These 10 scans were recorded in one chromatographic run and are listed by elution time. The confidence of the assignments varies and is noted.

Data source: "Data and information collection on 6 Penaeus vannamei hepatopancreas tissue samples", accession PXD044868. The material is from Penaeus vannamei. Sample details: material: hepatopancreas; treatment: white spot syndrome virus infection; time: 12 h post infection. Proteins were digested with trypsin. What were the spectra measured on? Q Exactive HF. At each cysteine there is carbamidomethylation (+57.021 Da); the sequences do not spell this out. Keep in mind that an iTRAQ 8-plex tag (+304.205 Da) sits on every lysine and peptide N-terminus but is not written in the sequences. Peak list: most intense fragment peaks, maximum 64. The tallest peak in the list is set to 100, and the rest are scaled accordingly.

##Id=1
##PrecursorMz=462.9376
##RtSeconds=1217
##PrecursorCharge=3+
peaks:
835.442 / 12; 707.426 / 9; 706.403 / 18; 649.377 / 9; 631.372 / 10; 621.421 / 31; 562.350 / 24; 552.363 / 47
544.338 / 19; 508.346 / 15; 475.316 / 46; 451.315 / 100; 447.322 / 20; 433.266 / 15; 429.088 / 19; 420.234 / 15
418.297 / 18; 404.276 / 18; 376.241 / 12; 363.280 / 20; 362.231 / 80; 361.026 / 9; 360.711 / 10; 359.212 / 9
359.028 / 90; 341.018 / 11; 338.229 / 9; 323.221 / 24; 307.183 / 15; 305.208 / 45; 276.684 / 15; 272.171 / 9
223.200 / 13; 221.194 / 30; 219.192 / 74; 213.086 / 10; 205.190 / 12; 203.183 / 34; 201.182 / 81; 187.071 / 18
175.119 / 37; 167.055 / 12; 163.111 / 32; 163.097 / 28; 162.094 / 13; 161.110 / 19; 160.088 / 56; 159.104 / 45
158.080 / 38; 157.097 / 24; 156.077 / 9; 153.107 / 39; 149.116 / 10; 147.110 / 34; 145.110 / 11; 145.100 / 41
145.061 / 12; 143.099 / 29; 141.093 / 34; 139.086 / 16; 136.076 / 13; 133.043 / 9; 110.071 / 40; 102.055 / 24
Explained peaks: 451.315 = y1 +K, 552.363 = y2 +T, 276.684 = y2(2+), 362.231 = b1 +G, 475.316 = b2 +L, 562.350 = b3 +S, 649.377 = b4 +S, 706.403 = b5 +G, 835.442 = b6 +E, 360.711 = y4-18(2+), 544.338 = b3-18, 631.372 = b4-18, 447.322 = a2, 102.055 = imm(E)
Proposed sequence: GLSSGETK
Assignment confidence: 95%
Mods: only the fixed ones | Calculated mass: 1385.7976 Da

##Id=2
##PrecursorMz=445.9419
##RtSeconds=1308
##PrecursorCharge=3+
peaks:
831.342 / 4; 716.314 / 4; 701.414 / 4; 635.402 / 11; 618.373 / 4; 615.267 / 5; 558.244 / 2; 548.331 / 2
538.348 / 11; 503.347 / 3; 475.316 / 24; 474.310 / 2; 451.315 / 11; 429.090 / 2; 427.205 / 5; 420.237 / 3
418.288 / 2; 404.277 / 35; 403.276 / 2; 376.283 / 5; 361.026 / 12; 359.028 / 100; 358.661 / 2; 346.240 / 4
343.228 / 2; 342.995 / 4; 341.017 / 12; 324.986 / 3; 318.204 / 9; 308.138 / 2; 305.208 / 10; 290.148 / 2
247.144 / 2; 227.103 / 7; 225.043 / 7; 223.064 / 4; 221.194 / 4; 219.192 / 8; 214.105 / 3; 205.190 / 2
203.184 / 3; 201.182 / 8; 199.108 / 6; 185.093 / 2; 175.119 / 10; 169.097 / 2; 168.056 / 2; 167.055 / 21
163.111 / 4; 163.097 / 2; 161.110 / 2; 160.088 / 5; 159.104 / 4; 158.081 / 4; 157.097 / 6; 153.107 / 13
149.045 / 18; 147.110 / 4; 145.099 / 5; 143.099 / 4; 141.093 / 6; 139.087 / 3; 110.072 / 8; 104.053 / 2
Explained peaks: 451.315 = y1 +K, 538.348 = y2 +S, 635.402 = y3 +P, 318.204 = y3(2+), 404.277 = b1 +V, 475.316 = b2 +A, 701.414 = b4 +PE, 618.373 = y3-17, 376.283 = a1
Proposed sequence: VAPEPSK
Assignment confidence: 70%

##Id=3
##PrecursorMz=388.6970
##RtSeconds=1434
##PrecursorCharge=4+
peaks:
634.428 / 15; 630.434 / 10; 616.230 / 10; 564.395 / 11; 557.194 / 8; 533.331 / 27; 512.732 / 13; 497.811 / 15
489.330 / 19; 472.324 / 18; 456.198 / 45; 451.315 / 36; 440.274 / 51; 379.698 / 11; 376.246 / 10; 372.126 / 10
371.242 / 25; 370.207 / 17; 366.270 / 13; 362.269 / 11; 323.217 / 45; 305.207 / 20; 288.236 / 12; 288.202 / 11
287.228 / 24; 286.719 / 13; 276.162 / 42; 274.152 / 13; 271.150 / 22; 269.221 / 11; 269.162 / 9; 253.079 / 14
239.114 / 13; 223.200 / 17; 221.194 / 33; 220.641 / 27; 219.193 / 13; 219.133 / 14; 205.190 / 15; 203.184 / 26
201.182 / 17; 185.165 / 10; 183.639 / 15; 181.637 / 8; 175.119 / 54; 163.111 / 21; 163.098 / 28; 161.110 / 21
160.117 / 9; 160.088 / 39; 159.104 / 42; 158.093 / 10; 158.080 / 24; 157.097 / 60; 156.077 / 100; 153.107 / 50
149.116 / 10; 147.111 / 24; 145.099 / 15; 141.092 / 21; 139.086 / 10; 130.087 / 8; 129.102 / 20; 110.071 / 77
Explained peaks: none
Proposed sequence: none found

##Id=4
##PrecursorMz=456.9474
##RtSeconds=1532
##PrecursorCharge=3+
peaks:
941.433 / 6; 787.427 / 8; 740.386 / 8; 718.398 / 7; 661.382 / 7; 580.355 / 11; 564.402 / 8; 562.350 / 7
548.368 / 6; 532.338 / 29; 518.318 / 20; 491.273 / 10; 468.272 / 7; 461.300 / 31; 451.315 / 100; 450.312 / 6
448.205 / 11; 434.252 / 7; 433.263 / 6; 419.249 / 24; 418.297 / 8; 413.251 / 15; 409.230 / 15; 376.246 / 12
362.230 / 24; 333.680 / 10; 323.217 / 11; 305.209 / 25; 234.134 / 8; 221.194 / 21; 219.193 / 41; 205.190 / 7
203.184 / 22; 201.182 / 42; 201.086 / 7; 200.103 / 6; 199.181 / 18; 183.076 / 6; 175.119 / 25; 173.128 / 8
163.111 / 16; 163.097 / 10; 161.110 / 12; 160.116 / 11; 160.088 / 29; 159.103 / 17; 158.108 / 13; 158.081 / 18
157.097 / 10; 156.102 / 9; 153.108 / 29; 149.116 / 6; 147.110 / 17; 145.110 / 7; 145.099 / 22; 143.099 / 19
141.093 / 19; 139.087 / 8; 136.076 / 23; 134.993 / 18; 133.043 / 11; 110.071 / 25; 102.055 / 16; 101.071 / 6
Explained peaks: 451.315 = y1 +K, 564.402 = y2 +L, 419.249 = y5(2+) +EGS, 362.230 = b1 +G, 461.300 = b2 +V, 532.338 = b3 +A, 661.382 = b4 +E, 718.398 = b5 +G, 787.427 = b6-18, 102.055 = imm(E), 305.209 = tag ion
Proposed sequence: GVAEGSLK
Assignment confidence: 95%
Mods: only the fixed ones | Calculated mass: 1367.8234 Da

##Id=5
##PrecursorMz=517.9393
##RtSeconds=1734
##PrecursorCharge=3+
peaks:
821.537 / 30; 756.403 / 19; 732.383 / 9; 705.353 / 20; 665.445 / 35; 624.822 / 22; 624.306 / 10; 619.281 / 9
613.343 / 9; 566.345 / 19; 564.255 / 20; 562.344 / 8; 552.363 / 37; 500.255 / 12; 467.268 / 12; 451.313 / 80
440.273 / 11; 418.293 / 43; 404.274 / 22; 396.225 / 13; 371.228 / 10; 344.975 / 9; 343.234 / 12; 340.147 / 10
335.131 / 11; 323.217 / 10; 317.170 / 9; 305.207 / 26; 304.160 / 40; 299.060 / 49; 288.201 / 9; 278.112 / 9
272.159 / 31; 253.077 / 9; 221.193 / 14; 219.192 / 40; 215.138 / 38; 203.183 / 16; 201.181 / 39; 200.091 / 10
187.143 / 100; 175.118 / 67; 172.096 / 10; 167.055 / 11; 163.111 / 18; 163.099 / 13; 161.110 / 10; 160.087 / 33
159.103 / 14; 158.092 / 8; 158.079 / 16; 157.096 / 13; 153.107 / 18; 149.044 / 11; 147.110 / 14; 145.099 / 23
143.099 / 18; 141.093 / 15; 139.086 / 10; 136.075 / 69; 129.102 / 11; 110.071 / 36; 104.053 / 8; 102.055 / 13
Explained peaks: 175.118 = y1 +R, 304.160 = y2 +E, 619.281 = y4 +WE, 418.293 = b1 +L, 467.268 = b5(2+), 624.822 = b7(2+) +WE, 158.092 = y1-17, 102.055 = imm(E)
Proposed sequence: LTREEWEER
Assignment confidence: 45%

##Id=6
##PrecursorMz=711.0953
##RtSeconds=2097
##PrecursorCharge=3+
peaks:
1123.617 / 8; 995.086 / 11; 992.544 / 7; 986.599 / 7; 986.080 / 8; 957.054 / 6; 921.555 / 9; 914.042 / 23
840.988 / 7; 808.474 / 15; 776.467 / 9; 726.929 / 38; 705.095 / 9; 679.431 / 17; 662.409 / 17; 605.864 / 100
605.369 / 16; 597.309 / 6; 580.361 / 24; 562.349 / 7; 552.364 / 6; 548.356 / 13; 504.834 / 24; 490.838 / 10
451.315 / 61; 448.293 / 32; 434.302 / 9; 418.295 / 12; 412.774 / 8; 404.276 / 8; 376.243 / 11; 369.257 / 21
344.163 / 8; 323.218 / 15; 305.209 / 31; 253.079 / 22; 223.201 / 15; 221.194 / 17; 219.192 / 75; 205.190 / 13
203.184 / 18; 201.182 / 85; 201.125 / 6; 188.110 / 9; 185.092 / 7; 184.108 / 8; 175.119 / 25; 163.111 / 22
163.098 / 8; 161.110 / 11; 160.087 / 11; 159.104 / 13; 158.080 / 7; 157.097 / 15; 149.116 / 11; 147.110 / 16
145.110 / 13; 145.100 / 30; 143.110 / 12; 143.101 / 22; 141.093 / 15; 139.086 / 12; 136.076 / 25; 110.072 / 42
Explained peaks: 451.315 = y1 +K, 580.361 = y2 +E, 808.474 = y4 +DL, 921.555 = y5 +I, 418.295 = b1 +I, 562.349 = b5(2+), 605.864 = b6(2+) +S, 662.409 = b7(2+) +I, 776.467 = b9(2+) +DL, 840.988 = b10(2+) +E, 705.095 = precursor-18(3+)
Proposed sequence: IKSGESIDLEK
Assignment confidence: 75%

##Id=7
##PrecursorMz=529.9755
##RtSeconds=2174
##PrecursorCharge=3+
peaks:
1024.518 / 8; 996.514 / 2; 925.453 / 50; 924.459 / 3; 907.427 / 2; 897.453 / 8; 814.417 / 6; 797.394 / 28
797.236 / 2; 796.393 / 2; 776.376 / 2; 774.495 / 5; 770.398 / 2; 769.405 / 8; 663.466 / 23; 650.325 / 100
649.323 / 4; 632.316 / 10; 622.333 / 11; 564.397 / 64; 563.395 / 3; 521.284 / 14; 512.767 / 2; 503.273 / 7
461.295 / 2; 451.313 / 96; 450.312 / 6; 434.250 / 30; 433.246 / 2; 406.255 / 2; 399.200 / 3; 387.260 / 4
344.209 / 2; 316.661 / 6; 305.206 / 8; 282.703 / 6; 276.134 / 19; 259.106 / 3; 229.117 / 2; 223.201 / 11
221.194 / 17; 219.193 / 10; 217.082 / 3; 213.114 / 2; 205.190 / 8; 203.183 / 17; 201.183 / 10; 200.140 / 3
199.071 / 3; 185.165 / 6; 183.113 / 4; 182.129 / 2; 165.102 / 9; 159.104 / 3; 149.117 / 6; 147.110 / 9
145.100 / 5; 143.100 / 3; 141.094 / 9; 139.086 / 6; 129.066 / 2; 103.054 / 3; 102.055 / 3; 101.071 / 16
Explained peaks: none
Proposed sequence: no confident match

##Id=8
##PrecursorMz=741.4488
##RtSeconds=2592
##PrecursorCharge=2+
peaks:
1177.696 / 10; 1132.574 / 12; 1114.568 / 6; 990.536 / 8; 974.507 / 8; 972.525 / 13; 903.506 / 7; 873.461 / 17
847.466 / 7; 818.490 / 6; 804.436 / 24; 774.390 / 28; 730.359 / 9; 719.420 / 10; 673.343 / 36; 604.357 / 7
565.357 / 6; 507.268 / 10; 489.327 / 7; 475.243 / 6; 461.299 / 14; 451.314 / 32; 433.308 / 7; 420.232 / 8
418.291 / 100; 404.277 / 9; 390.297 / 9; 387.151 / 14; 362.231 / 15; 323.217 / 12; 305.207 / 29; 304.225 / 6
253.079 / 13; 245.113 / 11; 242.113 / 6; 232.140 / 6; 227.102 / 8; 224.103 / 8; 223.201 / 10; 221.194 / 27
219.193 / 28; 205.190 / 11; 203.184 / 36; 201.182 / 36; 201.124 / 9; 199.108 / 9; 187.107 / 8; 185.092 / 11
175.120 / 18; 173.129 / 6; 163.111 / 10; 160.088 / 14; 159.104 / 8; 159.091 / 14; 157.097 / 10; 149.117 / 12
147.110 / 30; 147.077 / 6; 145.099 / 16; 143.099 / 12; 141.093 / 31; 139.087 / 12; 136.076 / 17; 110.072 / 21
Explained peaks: 451.314 = y1 +K, 362.231 = b1 +G, 461.299 = b2 +V, 847.466 = b5 +WAE, 818.490 = y5-17, 433.308 = a2, 159.091 = imm(W)
Proposed sequence: GVWAELAK
Assignment confidence: 40%

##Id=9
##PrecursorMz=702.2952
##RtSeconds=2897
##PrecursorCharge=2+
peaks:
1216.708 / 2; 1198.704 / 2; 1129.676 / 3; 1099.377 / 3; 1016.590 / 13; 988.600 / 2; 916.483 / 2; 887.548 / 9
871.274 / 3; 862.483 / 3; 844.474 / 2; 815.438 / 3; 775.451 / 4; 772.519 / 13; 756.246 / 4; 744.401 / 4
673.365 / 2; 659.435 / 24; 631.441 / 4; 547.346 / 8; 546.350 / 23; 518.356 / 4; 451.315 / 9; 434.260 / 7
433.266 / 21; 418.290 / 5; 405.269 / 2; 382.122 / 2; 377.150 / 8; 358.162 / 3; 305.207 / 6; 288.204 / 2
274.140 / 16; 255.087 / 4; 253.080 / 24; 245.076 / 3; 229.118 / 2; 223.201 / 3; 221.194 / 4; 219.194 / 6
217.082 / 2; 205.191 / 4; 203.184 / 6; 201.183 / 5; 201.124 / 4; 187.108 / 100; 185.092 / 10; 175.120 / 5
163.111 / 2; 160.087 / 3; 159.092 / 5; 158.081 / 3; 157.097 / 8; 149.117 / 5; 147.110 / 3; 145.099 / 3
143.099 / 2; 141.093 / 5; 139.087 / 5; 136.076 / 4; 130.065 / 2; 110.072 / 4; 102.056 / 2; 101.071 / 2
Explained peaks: none
Proposed sequence: unidentified

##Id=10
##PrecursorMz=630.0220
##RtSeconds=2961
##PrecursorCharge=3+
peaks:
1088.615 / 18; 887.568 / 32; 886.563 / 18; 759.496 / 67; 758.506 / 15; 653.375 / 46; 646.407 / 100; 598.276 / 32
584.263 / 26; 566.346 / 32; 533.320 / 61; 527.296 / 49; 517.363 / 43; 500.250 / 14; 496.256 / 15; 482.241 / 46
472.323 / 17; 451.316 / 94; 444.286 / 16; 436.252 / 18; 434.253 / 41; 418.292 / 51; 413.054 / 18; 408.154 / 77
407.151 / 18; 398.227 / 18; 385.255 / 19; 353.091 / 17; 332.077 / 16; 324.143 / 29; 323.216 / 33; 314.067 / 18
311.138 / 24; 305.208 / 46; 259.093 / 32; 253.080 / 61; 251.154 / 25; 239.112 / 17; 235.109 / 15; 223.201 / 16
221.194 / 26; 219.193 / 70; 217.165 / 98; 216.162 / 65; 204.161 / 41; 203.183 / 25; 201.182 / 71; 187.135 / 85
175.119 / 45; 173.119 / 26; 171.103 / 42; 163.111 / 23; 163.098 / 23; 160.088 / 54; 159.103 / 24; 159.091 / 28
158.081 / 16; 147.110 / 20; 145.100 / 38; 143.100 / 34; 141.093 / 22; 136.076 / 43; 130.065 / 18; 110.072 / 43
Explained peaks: 451.316 = y1 +K, 566.346 = y2 +D, 653.375 = y3 +S, 434.253 = b1 +E, 533.320 = b2 +V, 646.407 = b3 +L, 759.496 = b4 +L, 1088.615 = b7 +VDD
Proposed sequence: EVLLVDDFSDK
Assignment confidence: 98%
Mods: only the fixed ones | Calculated mass: 1887.0451 Da